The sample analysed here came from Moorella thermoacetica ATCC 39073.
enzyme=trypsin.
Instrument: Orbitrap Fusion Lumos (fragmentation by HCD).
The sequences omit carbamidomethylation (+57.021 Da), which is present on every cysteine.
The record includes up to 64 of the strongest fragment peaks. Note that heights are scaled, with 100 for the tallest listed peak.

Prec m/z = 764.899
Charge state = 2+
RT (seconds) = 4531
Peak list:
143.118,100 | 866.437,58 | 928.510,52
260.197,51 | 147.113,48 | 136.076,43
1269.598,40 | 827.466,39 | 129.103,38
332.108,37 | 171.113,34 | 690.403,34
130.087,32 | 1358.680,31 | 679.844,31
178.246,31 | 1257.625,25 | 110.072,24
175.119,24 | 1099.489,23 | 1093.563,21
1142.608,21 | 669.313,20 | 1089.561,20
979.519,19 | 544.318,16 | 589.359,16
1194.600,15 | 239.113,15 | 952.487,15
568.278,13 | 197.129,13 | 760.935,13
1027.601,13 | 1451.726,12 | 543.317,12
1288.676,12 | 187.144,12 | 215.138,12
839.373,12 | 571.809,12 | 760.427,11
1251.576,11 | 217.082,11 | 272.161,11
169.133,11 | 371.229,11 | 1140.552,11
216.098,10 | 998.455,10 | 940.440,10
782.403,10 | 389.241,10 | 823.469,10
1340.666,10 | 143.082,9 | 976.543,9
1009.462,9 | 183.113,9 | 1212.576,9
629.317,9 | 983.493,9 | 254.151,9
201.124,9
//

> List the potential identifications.
GITDDVTHTSLEIK [firm]

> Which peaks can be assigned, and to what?
147.113,y(1)
260.197,y(2)
389.241,y(3)
589.359,y(5)
690.403,y(6)
827.466,y(7)
928.510,y(8)
1142.608,y(10)
571.809,y(10)++
1257.625,y(11)
629.317,y(11)++
1358.680,y(12)
679.844,y(12)++
171.113,b(2)
272.161,b(3)
940.440,b(9)
1140.552,b(11)
1269.598,b(12)
129.103,y(1)-H2O
130.087,y(1)-NH3
371.229,y(3)-H2O
1340.666,y(12)-H2O
254.151,b(3)-H2O
1009.462,b(10)-H2O
1251.576,b(12)-H2O
143.118,a(2)
183.113,int(VT-H2O)
187.144,int(IT-CO)
197.129,int(IT-H2O)
201.124,int(VT)
215.138,int(IT)
217.082,int(TD)
239.113,int(TH)
332.108,int(TDD)
110.072,imm. H

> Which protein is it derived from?
Pyruvate:ferredoxin oxidoreductase (Moth_0064, Q2RMD6), residues 391 to 404; number of other genes with the same peptide: 1.